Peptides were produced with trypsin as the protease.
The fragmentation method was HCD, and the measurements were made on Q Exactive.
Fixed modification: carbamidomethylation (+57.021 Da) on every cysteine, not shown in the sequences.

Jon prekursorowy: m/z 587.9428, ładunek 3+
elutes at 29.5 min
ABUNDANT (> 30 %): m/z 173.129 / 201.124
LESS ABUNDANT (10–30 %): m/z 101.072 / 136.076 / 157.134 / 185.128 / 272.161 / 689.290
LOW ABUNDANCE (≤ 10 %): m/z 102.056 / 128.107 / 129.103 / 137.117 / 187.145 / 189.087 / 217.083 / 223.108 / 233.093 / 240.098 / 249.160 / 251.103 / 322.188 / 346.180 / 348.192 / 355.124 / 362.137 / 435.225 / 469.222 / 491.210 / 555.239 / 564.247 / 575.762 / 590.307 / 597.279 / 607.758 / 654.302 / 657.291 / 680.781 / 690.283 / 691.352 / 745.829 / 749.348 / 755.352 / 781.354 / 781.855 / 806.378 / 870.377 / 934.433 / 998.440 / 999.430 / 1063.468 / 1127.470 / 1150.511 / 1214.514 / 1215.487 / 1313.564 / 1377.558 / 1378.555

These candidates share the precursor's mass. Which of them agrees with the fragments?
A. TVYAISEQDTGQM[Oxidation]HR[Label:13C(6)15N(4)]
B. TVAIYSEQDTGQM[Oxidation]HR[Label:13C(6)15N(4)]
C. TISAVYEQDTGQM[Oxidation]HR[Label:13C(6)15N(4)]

B (TVAIYSEQDTGQM[Oxidation]HR[Label:13C(6)15N(4)]).

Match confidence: almost certain
Interpreted peaks: imm. Q (101.072) | imm. E (102.056) | imm. Y (136.076) | a2 (173.129) | y1 (185.128) | int(SE-CO) (189.087) | b2 (201.124) | int(SE) (217.083) | int(YS-CO) (223.108) | int(YS-H2O) (233.093) | int(YS) (251.103) | b3 (272.161) | y2 (322.188) | int(AIY) (348.192) | int(AIYS) (435.225) | y3 (469.222) | y8-NH3²⁺ (491.210) | y9-H2O²⁺ (555.239) | y9²⁺ (564.247) | y10-CH4SO²⁺ (575.762) | y5-CH4SO (590.307) | y4 (597.279) | y10²⁺ (607.758) | y5 (654.302) | y11-CH4SO²⁺ (657.291) | y11-NH3²⁺ (680.781) | y11²⁺ (689.290) | y6-CH4SO (691.352) | y12²⁺ (745.829) | y13-CH4SO²⁺ (749.348) | y6 (755.352) | y13²⁺ (781.354) | y13²⁺+i (781.855) | y7-CH4SO (806.378) | y7 (870.377) | y8-CH4SO (934.433) | y8 (998.440) | y9 (1127.470) | y10-CH4SO (1150.511) | y10 (1214.514) | y11 (1377.558) | y11+i (1378.555)